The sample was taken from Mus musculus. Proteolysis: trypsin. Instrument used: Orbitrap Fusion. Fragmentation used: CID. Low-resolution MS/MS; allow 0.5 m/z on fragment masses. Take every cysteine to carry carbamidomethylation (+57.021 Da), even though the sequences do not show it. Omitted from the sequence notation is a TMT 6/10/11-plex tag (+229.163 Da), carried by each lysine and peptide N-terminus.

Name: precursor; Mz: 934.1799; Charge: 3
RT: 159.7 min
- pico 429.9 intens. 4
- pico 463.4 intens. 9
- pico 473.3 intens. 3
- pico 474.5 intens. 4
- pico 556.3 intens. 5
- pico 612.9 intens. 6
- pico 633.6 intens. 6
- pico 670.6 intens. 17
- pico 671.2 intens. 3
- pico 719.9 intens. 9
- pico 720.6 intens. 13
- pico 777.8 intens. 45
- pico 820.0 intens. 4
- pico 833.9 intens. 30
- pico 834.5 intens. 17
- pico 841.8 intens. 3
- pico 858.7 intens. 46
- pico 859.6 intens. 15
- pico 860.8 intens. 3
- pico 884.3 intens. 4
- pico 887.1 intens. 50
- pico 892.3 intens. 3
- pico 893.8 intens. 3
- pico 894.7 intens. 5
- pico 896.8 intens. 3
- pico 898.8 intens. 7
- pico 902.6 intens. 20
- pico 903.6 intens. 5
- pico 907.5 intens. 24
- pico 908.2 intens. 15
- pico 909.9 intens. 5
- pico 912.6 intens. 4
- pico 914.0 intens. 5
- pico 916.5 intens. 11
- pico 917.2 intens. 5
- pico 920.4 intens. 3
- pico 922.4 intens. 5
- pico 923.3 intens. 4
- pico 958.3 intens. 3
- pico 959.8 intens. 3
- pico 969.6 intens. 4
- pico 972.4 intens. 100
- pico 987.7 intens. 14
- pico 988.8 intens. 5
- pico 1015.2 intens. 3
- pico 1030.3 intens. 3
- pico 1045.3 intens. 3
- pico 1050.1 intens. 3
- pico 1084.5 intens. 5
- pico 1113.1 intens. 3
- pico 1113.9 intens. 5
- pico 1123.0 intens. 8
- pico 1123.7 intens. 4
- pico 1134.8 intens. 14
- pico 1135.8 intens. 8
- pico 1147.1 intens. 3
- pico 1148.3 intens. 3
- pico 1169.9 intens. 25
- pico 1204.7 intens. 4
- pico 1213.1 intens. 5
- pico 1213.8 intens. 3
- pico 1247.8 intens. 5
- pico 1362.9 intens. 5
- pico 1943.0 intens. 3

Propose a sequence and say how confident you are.
QLVQHFEIDVDIFEPQGISK
Match confidence: 0.99

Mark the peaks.
y6^2+	429.9
y2	463.4
b8^2+	612.9
y4	633.6
b9^2+ or a4	670.6
b10^2+	719.9
b11^2+ or y18^3+	777.8
b12^2+	833.9
y6	858.7
y6 isotope	859.6
b13-18^2+	898.8
b13^2+	907.5
y7-18	969.6
b14^2+	972.4
y7	987.7
y7 isotope	988.8
b17^2+	1113.1
y8	1134.8
y8 isotope	1135.8
b18^2+	1169.9
y9	1247.8
y10	1362.9
b14	1943.0

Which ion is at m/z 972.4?
What appears at m/z 972.4 is b14^2+, namely the first 14 residues (QLVQHFEIDVDIFE), charge 2+.

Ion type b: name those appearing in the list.
b8, b10, b12, b13, b14, b17 and b18.

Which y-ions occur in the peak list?
y2, y4, y6, y7, y8, y9 and y10.